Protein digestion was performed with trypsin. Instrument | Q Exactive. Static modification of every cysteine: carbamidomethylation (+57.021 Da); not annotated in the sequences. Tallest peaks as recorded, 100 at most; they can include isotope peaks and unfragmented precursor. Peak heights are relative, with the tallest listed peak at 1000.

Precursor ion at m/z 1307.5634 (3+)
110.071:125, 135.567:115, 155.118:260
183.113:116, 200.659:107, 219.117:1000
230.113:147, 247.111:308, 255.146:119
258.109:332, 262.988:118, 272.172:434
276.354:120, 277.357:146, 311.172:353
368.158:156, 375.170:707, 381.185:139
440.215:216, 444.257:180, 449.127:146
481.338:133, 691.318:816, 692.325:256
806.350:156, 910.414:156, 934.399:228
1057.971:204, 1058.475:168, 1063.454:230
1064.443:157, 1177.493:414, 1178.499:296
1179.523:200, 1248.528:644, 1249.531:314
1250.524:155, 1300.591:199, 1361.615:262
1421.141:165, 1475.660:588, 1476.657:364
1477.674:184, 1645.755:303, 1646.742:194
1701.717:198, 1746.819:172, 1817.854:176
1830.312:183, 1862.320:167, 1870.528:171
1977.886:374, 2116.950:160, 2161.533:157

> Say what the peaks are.
272.172	y(2)
444.257	y(4)
691.318	y(6)
806.350	y(7)
934.399	y(8)
1063.454	y(9)
1177.493	y(10)
1248.528	y(11)
1361.615	y(12)
1475.660	y(13)
1645.755	y(15)
1746.819	y(16)
1817.854	y(17)
1977.886	y(18)
1057.971	y(19)^2+
1421.141	y(25)^2+
247.111	b(2)
375.170	b(3)
255.146	y(2)-NH3
183.113	b(2)-CH4SO
311.172	b(3)-CH4SO
440.215	b(4)-CH4SO
219.117	a(2)
230.113	int ATG
258.109	int QE
449.127	int QCC
110.071	imm. H
692.325	y(6) isotope
1058.475	y(19)^2+ isotope
1178.499	y(10) isotope
1249.531	y(11) isotope
1250.524	y(11) 2nd isotope
1476.657	y(13) isotope

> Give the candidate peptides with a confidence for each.
M[Oxidation]VQEQCCQNQLEELHCATGINLANEQDSCATPR (99%)

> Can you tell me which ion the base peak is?
You are looking at a(2) at m/z 219.117, which corresponds to the first 2 residues (MV), charge 1+, minus CO.

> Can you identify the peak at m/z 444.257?
m/z 444.257 corresponds to y(4), i.e. the last 4 residues (ATPR), charge 1+.